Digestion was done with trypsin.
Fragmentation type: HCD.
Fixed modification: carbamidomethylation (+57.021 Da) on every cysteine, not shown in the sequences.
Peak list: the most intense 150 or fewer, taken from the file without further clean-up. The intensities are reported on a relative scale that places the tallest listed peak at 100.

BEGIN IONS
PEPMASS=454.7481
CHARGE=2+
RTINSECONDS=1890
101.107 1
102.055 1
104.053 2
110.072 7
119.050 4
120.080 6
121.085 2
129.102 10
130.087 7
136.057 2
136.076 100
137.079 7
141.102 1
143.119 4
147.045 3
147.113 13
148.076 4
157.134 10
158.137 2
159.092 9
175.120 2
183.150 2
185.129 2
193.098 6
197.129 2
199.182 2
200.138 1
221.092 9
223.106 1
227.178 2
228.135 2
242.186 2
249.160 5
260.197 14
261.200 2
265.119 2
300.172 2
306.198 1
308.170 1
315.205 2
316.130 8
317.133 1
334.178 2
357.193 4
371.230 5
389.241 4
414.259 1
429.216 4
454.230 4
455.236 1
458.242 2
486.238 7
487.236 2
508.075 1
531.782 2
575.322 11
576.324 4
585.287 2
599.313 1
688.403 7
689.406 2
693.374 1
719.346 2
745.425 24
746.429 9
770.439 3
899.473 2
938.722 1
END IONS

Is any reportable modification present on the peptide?
Modifications to report: none.

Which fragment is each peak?
101.107 (immonium K) | 102.055 (immonium E) | 129.102 (y_1-H2O) | 130.087 (y_1-NH3) | 136.076 (immonium Y) | 137.079 (immonium Y 13C) | 147.113 (y_1) | 159.092 (immonium W) | 193.098 (a_2) | 221.092 (b_2) | 242.186 (y_2-H2O) | 260.197 (y_2) | 261.200 (y_2 13C) | 300.172 (internal LW) | 316.130 (internal WE) | 317.133 (internal WE 13C) | 334.178 (b_3) | 357.193 (internal GLW) | 371.230 (y_3-H2O) | 389.241 (y_3) | 429.216 (internal LWE) | 486.238 (internal GLWE) | 487.236 (internal GLWE 13C) | 575.322 (y_4) | 576.324 (y_4 13C) | 688.403 (y_5) | 689.406 (y_5 13C) | 745.425 (y_6) | 746.429 (y_6 13C)

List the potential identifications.
YGLWEIK [99%]